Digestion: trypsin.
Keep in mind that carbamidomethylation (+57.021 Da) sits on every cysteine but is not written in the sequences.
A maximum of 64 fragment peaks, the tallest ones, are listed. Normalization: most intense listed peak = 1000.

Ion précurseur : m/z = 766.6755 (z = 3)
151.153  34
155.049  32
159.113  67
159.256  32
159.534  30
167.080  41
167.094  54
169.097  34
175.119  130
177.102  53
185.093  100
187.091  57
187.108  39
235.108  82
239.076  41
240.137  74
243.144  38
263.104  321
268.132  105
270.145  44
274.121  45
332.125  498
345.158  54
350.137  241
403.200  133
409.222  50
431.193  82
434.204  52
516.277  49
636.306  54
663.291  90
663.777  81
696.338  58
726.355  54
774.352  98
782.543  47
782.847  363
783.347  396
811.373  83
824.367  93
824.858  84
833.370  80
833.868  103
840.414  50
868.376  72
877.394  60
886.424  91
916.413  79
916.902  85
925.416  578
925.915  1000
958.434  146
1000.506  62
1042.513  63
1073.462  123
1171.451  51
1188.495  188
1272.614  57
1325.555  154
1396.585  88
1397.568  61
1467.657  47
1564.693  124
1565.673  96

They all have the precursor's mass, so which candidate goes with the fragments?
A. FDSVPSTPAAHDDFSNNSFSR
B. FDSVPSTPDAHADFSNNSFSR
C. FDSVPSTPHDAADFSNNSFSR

FDSVPSTPAAHDDFSNNSFSR (A). The number of matched b and y ions is 15 for A, 11 for B and 11 for C.

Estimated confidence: 99%
Fragment matches: y17^2 isotope (925.915); y17^2 (925.416); b3-H2O (332.125); y14^2 isotope (783.347); y14^2 (782.847); b2 (263.104); b3 (350.137); y10 (1188.495); y11 (1325.555); y8 (958.434); y1 (175.119); y14 (1564.693); y9 (1073.462); y15^2 isotope (833.868); int PS (185.093); y15-H2O^2 (824.367); y11^2 (663.291); y12 (1396.585); y17-NH3^2 (916.902); y15-NH3^2 (824.858); y7 (811.373); b4-H2O (431.193); a2 (235.108); y15^2 (833.370); y17-H2O^2 (916.413); int PAA (240.137); y16-NH3^2 (868.376); int SV-CO (159.113); y3 (409.222); int TPA (270.145); int SV (187.108); int PA (169.097)